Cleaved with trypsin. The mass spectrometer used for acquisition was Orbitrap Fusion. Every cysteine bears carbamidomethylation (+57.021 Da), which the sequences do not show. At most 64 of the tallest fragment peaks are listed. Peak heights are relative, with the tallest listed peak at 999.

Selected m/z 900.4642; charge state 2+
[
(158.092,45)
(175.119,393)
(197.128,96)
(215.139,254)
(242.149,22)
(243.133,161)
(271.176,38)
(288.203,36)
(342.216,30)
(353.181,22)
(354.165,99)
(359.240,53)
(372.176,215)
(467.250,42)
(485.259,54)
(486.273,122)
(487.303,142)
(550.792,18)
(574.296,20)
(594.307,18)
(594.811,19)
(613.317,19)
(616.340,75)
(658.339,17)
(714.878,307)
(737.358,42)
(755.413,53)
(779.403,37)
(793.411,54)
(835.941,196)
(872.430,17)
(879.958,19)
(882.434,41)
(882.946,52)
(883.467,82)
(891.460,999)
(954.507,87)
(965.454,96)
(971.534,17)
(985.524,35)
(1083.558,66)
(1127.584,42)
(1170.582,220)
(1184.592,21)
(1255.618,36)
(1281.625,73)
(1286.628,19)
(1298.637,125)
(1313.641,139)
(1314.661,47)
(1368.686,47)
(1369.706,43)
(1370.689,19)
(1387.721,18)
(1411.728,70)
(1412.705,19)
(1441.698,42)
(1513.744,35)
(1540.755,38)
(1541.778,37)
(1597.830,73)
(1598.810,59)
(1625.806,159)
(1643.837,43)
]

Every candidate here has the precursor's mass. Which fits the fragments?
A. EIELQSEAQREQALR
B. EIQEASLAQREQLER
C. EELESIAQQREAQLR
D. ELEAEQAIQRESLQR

The answer is A. Matched fragment ions of the b and y series: 21 for A, 6 for B, 10 for C and 7 for D.

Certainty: 0.99
Ion assignments:
175.119,y1
288.203,y2
359.240,y3
487.303,y4
616.340,y5
971.534,y8
486.273,y8(2+)
550.792,y9(2+)
594.307,y10(2+)
658.339,y11(2+)
714.878,y12(2+)
779.403,y13(2+)
835.941,y14(2+)
243.133,b2
372.176,b3
485.259,b4
613.317,b5
1184.592,b10
1313.641,b11
1441.698,b12
1625.806,b14
158.092,y1-NH3
271.176,y2-NH3
342.216,y3-NH3
755.413,y6-NH3
883.467,y7-NH3
954.507,y8-NH3
1083.558,y9-NH3
1170.582,y10-NH3
1298.637,y11-NH3
1411.728,y12-NH3
1540.755,y13-NH3
354.165,b3-H2O
467.250,b4-H2O
215.139,a2
891.460,p-H2O(2+)
242.149,int(LQ)
594.811,y10(2+) 13C